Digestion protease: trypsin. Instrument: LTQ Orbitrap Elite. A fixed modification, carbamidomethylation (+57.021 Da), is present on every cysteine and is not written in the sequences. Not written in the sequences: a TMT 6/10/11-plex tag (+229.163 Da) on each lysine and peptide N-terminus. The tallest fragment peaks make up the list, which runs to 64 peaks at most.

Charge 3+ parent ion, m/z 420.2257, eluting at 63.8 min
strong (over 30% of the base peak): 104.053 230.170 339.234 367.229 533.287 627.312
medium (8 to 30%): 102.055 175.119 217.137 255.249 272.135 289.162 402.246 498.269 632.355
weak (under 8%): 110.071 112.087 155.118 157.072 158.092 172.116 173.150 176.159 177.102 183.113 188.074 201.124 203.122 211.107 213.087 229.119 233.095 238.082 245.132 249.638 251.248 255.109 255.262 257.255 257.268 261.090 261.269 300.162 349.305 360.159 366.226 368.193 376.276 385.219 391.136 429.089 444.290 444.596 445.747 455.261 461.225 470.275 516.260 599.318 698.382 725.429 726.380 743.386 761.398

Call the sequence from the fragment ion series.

Neutral precursor mass: 1257.655 Da, from m/z 420.2257 at charge 3+.

Reading from the C-terminal end, the y series starts at water plus a proton (19.018):
y1 175.119: +156.101 = R
y2 289.162: +114.043 = N
y3 402.246: +113.084 = L/I
y4 533.287: +131.041 = M
y5 632.355: +99.068 = V
y6 761.398: +129.043 = E
Gap between the last y ion and the whole peptide (MH+): 497.26 = possibly H + M, after taking off the terminal +229.16 (order not shown)

With a proton (1.007) as the starting point, the b ladder from the N-terminus reads:
b1 367.229: +366.222 = H with the terminal +229.16
b2 498.269: +131.040 = M
b3 627.312: +129.043 = E
b4 726.380: +99.068 = V

Match = HMEVMINR, mass (calc.) = 1257.652 Da. The mass differences alone cannot distinguish L from I.

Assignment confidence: 99%
Peak labels: b1 at 367.229 | a1 at 339.234 | whole tag at 230.170 | b3 at 627.312 | imm. M at 104.053 | y4 at 533.287 | b2 at 498.269 | y2-NH3 at 272.135 | y1 at 175.119 | y3 at 402.246 | int. MI-CO at 217.137 | y5 at 632.355 | y2 at 289.162 | imm. E at 102.055 | a3 at 599.318 | y6 at 761.398 | y1-NH3 at 158.092 | imm. H at 110.071 | a2 at 470.275 | int. EV at 229.119 | y6-H2O at 743.386 | int. MI at 245.132 | y3-NH3 at 385.219 | int. EV-CO at 201.124 | int. ME at 261.090 | y4-NH3 at 516.260 | imm. R-NH3 at 112.087 | int. EV-H2O at 211.107 | b4 at 726.380 | int. ME-CO at 233.095 | a4 at 698.382 | int. MEV at 360.159 | b2++ at 249.638